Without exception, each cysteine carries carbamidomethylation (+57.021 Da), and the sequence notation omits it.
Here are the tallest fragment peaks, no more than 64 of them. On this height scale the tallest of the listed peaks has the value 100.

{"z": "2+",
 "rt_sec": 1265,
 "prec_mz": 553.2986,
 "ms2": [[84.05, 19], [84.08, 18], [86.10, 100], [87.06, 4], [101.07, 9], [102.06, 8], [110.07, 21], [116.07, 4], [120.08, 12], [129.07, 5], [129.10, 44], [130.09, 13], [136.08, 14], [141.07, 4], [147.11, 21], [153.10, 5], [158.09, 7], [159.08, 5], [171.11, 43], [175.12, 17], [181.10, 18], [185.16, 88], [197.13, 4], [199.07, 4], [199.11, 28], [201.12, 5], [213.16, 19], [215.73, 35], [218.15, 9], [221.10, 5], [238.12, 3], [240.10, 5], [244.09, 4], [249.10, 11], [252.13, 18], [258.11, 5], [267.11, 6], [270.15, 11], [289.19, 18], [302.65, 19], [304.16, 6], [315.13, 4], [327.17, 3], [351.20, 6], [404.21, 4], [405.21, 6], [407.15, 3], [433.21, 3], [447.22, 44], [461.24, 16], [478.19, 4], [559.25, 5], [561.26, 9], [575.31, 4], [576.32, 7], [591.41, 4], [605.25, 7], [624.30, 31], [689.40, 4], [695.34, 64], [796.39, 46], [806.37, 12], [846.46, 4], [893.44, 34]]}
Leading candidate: LVPTAYGDAAK (99%)
Molecular formula: C50H80N12O16
Calculated mass: 1104.5815 Da
Protein match: cysteine--tRNA ligase (EmuJ_000793800, A0A068Y759)
Residues: 280-290
Neutral mass: 1104.583 Da
Residues the ladder does not order: L1-V2
Assignments: 84.08 = immonium K-NH3 | 86.10 = immonium L/I | 129.10 = y1-H2O | 130.09 = y1-NH3 | 136.08 = immonium Y | 147.11 = y1 | 171.11 = internal PT-CO | 181.10 = internal PT-H2O | 185.16 = a2 | 197.13 = internal VP | 199.11 = internal PT | 201.12 = y2-NH3 | 213.16 = b2 | 218.15 = y2 | 244.09 = internal GDA | 252.13 = internal PTA-H2O | 258.11 = internal DAA | 270.15 = internal PTA | 289.19 = y3 | 315.13 = internal GDAA | 404.21 = y4 | 407.15 = internal AYGD | 433.21 = internal PTAY | 447.22 = y9++ | 461.24 = y5 | 624.30 = y6 | 695.34 = y7 | 796.39 = y8 | 893.44 = y9

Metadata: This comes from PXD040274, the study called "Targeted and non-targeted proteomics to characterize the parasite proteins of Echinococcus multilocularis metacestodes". The sample was prepared from Echinococcus multilocularis. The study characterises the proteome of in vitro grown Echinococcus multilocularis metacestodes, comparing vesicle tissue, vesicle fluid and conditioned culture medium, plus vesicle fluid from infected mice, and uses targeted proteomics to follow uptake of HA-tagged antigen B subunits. Sample conditions: material: metacestode vesicle tissue; method: nanoLC C18, Q Exactive, data-dependent label-free. Digested with trypsin. For these spectra the fragmentation method was HCD.